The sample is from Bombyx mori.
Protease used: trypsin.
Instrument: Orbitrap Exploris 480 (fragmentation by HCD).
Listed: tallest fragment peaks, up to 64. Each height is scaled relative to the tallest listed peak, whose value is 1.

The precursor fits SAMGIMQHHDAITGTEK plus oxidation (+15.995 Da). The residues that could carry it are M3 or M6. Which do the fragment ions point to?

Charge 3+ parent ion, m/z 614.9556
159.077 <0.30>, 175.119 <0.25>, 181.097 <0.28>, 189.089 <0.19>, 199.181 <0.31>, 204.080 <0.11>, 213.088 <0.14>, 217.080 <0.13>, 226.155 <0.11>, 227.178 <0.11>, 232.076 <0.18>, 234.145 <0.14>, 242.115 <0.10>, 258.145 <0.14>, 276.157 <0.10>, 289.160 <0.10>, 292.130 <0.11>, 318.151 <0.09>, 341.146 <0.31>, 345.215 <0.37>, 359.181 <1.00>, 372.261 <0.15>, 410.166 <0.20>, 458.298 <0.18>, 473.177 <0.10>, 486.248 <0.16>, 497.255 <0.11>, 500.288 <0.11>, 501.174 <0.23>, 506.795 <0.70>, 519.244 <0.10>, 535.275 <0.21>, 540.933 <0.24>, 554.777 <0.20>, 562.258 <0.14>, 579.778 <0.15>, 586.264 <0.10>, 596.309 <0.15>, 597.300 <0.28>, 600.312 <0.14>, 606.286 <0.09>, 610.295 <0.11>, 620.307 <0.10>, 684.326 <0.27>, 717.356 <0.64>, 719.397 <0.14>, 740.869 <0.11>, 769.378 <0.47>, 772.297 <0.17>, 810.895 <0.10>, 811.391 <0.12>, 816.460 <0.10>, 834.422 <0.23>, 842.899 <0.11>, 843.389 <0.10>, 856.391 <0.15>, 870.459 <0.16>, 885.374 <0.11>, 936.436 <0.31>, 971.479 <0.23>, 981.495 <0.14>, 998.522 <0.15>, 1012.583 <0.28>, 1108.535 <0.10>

Putting the modification on M3 matches y12²⁺ at 684.326, y13²⁺ at 740.869 and y14²⁺ at 769.378; putting it on M6 does not. Modification site M3, peptide SAM[Oxidation]GIMQHHDAITGTEK.

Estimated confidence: very strong
Ions assigned: y14²⁺ = 769.378, b2 = 159.077, y12²⁺ = 684.326, y8 = 834.422, y9 = 971.479, y5 = 535.275, y10²⁺ = 554.777, y9²⁺ = 486.248, y7 = 719.397, y2-H2O = 258.145, y15-CH4SO²⁺+i = 811.391, y11-NH3²⁺ = 610.295, y15²⁺ = 842.899, y13²⁺ = 740.869, y10 = 1108.535, y15-CH4SO²⁺ = 810.895, b3-CH4SO = 242.115, y2 = 276.157, int M[Oxidation]GI = 318.151